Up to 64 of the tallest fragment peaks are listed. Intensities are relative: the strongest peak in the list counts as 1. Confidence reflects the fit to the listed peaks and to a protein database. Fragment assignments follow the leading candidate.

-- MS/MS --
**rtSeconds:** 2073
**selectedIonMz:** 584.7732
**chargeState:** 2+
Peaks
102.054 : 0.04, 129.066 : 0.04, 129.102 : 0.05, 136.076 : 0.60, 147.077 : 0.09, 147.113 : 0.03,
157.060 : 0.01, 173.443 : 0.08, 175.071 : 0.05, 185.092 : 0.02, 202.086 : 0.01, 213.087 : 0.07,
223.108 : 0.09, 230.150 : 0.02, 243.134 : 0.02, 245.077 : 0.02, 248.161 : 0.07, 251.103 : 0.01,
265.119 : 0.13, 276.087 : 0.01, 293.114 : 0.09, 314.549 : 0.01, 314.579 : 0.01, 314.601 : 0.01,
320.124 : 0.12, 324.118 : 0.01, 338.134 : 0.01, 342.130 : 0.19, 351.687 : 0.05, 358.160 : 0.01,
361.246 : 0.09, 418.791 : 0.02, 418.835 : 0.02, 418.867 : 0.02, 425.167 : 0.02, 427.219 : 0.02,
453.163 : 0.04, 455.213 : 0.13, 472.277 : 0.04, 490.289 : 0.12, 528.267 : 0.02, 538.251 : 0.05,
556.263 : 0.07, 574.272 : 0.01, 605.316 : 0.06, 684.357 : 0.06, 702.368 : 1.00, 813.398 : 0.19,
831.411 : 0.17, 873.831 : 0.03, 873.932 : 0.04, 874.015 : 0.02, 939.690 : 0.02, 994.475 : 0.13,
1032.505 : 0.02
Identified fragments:
147.113	y1
248.161	y2
361.246	y3
490.289	y4
605.316	y5
702.368	y6
351.687	y6++
831.411	y7
994.475	y8
175.071	b2
338.134	b3
129.102	y1-H2O
230.150	y2-H2O
472.277	y4-H2O
684.357	y6-H2O
813.398	y7-H2O
157.060	b2-H2O
320.124	b3-H2O
147.077	a2
185.092	int(PD-CO)
213.087	int(PD)
223.108	int(SY-CO)
243.134	int(EL)
245.077	int(DE)
251.103	int(SY)
265.119	int(YE-CO)
293.114	int(YE)
324.118	int(EPD-H2O)
342.130	int(EPD)
358.160	int(DEL)
455.213	int(PDEL)
556.263	int(PDELT)
102.054	imm. E
136.076	imm. Y
Peptide: SSYEPDELTK
Confidence: very high, 99%
Mods: none | Formula: C50H77N11O21 | Explained intensity: 88% | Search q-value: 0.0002 | Protein match: Neogenin (NEO1, Q92859) | Residues: 1434-1443 | Neutral mass: 1167.532 Da | Stretches of unproven order: none

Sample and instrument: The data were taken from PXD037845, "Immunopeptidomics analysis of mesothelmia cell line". The sample material stems from Homo sapiens. Measurement was carried out with no protease digestion. These spectra were measured on Orbitrap Fusion.